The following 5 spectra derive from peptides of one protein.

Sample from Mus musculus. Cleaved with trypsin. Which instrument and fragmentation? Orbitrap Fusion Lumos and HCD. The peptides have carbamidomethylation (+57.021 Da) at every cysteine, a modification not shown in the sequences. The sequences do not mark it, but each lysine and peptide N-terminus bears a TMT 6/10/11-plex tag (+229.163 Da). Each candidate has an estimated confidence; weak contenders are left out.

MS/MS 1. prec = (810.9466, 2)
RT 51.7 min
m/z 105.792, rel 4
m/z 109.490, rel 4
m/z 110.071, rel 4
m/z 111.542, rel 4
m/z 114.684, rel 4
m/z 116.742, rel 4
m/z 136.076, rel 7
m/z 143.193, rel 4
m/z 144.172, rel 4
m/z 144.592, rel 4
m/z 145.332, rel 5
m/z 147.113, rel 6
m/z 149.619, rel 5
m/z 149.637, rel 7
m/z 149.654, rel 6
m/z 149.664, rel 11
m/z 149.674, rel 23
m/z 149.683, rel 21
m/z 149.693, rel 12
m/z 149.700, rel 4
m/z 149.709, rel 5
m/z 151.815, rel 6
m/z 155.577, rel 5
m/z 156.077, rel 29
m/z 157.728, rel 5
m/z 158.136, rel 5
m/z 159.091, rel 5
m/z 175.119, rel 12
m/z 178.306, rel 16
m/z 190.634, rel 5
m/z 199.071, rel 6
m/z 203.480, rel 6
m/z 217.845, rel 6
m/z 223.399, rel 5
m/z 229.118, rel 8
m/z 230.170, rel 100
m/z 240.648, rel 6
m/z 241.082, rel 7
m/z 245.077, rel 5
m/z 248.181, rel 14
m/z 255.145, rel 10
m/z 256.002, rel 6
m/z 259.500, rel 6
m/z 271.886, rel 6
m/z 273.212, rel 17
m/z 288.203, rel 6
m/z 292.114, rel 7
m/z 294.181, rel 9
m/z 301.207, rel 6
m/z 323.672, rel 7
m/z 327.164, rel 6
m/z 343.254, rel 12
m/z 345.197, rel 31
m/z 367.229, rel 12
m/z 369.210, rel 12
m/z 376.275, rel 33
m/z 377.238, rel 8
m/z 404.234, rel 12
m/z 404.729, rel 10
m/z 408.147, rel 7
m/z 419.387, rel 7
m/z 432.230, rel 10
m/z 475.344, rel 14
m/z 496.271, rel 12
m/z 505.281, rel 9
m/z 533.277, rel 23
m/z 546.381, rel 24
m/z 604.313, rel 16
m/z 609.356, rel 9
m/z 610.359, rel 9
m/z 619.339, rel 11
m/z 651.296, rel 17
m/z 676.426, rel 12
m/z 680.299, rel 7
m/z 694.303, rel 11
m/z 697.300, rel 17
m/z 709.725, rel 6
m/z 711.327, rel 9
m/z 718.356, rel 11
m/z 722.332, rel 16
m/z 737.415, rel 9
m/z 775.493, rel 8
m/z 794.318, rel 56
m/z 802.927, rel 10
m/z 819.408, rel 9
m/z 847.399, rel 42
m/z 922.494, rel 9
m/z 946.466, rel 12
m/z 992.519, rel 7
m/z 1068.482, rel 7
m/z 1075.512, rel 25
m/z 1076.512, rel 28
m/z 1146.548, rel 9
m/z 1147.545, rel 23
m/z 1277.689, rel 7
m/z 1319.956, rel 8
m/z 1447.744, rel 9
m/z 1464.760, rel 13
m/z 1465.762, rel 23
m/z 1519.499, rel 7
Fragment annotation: y_1 = 376.275, y_2 = 475.344, y_3 = 546.381, b_1 = 345.197, b_2 = 432.230, b_3 = 533.277, b_4 = 604.313, b_5 = 718.356, b_6 = 847.399, b_7 = 946.466, b_8 = 1075.512, b_9 = 1146.548, a_2 = 404.234, a_3 = 505.281, a_6 = 819.408, whole tag = 230.170, b_8 isotope = 1076.512
Top hit: DSTANEVEAVK
Reliability: 0.99

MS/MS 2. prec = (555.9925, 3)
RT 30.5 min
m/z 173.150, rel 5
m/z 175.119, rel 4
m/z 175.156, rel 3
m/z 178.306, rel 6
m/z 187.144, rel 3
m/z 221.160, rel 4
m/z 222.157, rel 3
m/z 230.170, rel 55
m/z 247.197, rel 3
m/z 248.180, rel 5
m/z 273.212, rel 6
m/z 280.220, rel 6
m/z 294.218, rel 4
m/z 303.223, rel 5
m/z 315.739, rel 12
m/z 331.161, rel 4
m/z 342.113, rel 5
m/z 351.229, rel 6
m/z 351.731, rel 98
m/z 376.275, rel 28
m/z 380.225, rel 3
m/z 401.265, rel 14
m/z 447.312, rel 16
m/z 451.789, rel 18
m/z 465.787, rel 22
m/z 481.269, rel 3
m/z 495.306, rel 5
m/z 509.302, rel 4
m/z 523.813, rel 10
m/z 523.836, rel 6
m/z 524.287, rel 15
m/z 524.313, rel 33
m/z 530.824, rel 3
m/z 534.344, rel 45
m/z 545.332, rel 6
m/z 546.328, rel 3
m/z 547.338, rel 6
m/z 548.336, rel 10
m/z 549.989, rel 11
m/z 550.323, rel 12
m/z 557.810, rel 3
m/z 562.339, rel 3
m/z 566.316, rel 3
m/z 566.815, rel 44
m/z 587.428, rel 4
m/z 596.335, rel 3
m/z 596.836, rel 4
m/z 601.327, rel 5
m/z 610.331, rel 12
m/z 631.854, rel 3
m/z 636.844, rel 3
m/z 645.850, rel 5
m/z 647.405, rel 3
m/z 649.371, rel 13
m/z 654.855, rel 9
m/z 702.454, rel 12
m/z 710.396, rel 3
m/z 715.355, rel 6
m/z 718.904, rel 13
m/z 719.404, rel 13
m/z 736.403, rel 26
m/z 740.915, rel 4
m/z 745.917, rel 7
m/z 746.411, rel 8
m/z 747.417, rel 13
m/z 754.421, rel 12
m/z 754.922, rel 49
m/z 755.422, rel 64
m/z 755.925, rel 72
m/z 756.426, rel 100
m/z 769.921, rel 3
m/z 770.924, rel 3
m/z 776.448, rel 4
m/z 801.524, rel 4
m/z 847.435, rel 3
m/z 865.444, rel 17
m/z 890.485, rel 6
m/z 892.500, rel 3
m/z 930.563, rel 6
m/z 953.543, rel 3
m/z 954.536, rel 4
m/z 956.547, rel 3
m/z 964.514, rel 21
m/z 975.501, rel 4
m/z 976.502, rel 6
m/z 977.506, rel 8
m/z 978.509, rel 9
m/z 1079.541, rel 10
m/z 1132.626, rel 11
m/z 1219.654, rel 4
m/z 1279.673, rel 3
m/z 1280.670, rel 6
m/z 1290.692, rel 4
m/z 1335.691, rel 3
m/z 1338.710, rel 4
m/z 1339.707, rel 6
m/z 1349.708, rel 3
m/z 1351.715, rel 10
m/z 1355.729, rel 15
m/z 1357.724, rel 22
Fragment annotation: y_1 = 376.275, y_2 = 447.312, y_3 = 534.344, y_4 = 649.371, y_5 = 736.403, y_6 = 865.444, y_7 = 964.514, y_8 = 1079.541, b_1 = 587.428, b_1 2+ = 294.218, b_2 = 702.454, b_2 2+ = 351.731, b_3 = 801.524, b_3 2+ = 401.265, b_4 = 930.563, b_4 2+ = 465.787, b_5 2+ = 509.302, b_6 = 1132.626, b_6 2+ = 566.815, b_7 = 1219.654, b_7 2+ = 610.331, b_8 = 1290.692, b_8 2+ = 645.850, y_6-H2O = 847.435, b_6-H2O 2+ = 557.810, b_7-H2O 2+ = 601.327, b_8-H2O 2+ = 636.844, p-H2O 3+ = 549.989, whole tag = 230.170, p-H2O 3+ isotope = 550.323
Top hit: KDVESDSAK
Reliability: 0.99

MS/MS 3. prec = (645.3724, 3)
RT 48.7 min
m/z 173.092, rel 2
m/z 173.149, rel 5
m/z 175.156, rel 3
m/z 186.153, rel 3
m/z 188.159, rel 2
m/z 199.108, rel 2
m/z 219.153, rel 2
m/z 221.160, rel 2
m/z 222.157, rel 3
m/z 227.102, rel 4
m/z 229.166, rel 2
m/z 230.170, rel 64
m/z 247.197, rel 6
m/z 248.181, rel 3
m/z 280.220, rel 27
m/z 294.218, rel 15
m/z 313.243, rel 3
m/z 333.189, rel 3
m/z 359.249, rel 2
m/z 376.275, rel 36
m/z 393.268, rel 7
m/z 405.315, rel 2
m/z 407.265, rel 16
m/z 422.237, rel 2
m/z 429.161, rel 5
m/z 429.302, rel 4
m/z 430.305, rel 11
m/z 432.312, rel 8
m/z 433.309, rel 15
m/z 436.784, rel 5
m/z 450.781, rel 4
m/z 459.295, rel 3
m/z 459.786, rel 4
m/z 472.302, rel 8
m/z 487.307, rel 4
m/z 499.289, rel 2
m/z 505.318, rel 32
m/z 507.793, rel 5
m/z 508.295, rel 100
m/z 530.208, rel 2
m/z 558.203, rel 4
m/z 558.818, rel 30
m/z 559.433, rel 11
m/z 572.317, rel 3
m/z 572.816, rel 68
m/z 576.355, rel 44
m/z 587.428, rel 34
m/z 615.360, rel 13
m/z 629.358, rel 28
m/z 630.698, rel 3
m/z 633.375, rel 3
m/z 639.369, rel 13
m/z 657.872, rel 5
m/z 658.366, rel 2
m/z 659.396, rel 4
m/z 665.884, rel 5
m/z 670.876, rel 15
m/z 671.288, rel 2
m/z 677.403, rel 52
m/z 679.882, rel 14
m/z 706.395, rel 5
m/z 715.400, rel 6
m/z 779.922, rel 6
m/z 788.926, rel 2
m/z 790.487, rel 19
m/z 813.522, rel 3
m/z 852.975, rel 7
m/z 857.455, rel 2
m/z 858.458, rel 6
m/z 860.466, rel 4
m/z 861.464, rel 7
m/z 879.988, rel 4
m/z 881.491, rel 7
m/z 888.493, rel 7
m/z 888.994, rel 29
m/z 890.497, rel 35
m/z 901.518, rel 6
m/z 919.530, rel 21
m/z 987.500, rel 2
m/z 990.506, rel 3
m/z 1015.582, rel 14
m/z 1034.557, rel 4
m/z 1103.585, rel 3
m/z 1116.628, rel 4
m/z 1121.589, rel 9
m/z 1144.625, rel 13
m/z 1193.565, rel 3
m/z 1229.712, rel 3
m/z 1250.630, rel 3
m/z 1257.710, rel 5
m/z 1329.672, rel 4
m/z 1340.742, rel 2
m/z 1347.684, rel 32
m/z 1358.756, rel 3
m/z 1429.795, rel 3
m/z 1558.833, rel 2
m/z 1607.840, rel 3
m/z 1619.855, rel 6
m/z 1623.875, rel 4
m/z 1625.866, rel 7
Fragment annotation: y_1 = 376.275, y_2 = 505.318, y_3 = 576.355, y_4 = 677.403, y_5 = 790.487, y_6 = 919.530, y_7 = 1034.557, y_8 = 1121.589, y_9 = 1250.630, y_10 = 1347.684, b_1 = 587.428, b_1 2+ = 294.218, b_3 = 813.522, b_3 2+ = 407.265, b_4 2+ = 450.781, b_5 = 1015.582, b_5 2+ = 508.295, b_6 = 1144.625, b_6 2+ = 572.816, b_7 = 1257.710, b_7 2+ = 629.358, b_8 = 1358.756, b_8 2+ = 679.882, b_9 = 1429.795, b_9 2+ = 715.400, b_10 = 1558.833, b_10 2+ = 779.922, y_1-NH3 = 359.249, y_2-H2O = 487.307, y_4-H2O = 659.396, y_6-H2O = 901.518, y_8-H2O = 1103.585, y_10-H2O = 1329.672, b_5-H2O 2+ = 499.289, b_8-H2O = 1340.742, b_8-H2O 2+ = 670.876, b_9-H2O 2+ = 706.395, a_1 = 559.433, a_6 = 1116.628, a_7 = 1229.712, p-H2O 3+ = 639.369, int(TA) = 173.092, int(PE-CO) = 199.108, int(PE) = 227.102, int(PESD) = 429.161, int(PESDE) = 558.203, int(PESDEL) = 671.288, whole tag = 230.170
Top hit: KPESDELTAEK
Reliability: 0.99

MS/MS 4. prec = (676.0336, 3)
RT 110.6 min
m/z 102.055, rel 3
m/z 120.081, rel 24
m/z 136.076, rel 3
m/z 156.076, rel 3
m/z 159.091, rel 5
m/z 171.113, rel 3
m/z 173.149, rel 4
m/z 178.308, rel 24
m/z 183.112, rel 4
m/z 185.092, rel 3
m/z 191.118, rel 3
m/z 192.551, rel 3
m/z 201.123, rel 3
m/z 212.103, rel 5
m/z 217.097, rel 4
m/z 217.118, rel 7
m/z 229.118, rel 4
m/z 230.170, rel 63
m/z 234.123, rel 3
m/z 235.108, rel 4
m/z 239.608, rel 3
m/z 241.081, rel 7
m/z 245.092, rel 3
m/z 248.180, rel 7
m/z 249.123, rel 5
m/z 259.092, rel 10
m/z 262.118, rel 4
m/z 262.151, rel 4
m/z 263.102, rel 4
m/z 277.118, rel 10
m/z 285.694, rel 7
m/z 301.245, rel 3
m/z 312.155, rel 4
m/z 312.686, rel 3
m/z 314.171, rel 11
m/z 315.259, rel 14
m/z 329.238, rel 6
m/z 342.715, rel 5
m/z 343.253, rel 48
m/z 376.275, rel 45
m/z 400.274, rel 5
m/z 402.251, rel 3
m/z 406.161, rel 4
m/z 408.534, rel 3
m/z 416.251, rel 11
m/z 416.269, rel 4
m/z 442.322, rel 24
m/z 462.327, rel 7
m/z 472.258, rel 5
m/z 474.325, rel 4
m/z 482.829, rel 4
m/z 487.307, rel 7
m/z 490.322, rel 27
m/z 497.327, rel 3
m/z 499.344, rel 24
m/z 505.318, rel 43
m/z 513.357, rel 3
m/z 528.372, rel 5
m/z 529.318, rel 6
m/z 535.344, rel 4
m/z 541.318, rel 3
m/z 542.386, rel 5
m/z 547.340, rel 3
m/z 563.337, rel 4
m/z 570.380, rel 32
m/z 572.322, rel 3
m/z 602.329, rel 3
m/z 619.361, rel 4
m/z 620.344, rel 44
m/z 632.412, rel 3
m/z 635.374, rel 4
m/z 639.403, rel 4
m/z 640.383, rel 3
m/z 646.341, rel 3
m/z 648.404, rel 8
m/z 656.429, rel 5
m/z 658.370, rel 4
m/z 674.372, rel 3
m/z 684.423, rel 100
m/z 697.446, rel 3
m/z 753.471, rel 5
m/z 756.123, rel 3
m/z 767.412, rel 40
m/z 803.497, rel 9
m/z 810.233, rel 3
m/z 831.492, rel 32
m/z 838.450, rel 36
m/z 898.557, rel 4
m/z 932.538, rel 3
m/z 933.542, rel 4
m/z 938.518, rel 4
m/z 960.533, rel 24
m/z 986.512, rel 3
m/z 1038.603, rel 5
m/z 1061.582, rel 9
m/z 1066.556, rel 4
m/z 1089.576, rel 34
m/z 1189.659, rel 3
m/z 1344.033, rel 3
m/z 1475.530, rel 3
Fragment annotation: y_1 = 376.275, y_2 = 505.318, y_3 = 620.344, y_4 = 767.412, y_5 = 838.450, y_7 = 1066.556, b_1 = 343.253, b_2 = 442.322, b_3 = 499.344, b_4 = 570.380, b_5 = 684.423, b_6 = 831.492, b_7 = 960.533, b_8 = 1089.576, y_2-H2O = 487.307, y_3-H2O = 602.329, a_1 = 315.259, a_4 = 542.386, a_5 = 656.429, a_6 = 803.497, a_7 = 932.538, a_8 = 1061.582, int(VA) = 171.113, int(EV-CO) = 201.123, int(EV) = 229.118, int(NF-CO) = 234.123, int(FD-CO) = 235.108, int(EE-H2O) = 241.081, int(FE-CO) = 249.123, int(EE) = 259.092, int(NF) = 262.118, int(FD) = 263.102, int(FE) = 277.118, int(FEE) = 406.161, immonium E = 102.055, immonium F = 120.081, whole tag = 230.170, a_7 isotope = 933.542
Top hit: LVGANFEEVAFDEK
Reliability: 0.99

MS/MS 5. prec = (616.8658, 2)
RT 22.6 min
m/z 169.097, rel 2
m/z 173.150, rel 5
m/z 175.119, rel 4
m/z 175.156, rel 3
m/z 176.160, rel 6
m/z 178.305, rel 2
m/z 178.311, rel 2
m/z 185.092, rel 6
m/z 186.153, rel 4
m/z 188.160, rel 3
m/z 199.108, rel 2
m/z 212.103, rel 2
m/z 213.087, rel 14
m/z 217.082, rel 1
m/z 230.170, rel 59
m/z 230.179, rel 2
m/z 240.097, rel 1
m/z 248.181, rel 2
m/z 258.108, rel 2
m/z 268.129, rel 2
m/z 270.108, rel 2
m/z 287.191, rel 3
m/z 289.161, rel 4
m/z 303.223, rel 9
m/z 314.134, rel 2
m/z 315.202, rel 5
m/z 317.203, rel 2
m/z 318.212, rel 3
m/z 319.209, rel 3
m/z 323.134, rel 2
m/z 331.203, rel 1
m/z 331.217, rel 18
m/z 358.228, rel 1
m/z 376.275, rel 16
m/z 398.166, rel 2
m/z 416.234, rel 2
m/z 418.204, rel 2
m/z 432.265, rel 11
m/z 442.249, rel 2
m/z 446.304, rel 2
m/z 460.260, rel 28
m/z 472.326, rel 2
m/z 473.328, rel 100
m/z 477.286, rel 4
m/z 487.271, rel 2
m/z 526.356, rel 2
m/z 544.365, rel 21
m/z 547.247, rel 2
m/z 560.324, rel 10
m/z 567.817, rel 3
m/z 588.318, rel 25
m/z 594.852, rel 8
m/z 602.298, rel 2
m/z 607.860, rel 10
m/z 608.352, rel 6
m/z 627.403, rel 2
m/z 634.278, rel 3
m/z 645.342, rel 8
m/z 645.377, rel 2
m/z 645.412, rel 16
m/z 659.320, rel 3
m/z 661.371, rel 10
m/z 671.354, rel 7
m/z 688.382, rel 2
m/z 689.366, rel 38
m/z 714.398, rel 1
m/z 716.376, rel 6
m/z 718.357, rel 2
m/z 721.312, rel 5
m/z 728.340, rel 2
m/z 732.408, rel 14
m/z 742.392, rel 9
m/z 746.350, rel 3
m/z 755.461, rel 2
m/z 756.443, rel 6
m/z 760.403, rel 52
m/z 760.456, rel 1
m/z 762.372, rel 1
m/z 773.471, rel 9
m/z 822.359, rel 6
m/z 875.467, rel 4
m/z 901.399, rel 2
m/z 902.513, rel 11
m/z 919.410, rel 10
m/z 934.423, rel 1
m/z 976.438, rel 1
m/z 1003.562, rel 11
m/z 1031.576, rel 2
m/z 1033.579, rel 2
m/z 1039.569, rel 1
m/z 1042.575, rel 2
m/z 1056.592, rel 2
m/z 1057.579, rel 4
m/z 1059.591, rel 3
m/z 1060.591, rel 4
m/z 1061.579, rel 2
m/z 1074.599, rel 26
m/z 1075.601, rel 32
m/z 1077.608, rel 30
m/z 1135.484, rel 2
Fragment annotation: y_1 = 376.275, y_2 = 473.328, y_3 = 544.365, y_4 = 645.412, y_5 = 773.471, y_6 = 902.513, b_1 = 331.217, b_2 = 460.260, b_3 = 588.318, b_4 = 689.366, b_5 = 760.403, y_3-H2O = 526.356, y_4-H2O = 627.403, y_5-H2O = 755.461, y_5-NH3 = 756.443, b_2-H2O = 442.249, b_4-H2O = 671.354, b_5-H2O = 742.392, a_1 = 303.223, a_2 = 432.265, a_3 = 560.324, a_4 = 661.371, a_5 = 732.408, p-H2O 2+ = 607.860, p-NH3 2+ = 608.352, int(AP) = 169.097, int(EQ-H2O) = 240.097, int(EQ) = 258.108, whole tag = 230.170
Top hit: TEQTAPK
Reliability: 0.99

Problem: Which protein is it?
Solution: Protein disulfide-isomerase (P4hb, P09103).

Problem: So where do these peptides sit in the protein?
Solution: KDVESDSAK (164-172), TEQTAPK (243-249), KPESDELTAEK (330-340), LVGANFEEVAFDEK (374-387), DSTANEVEAVK (428-438).

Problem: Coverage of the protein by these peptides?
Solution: They cover 52 of 509 residues (10%).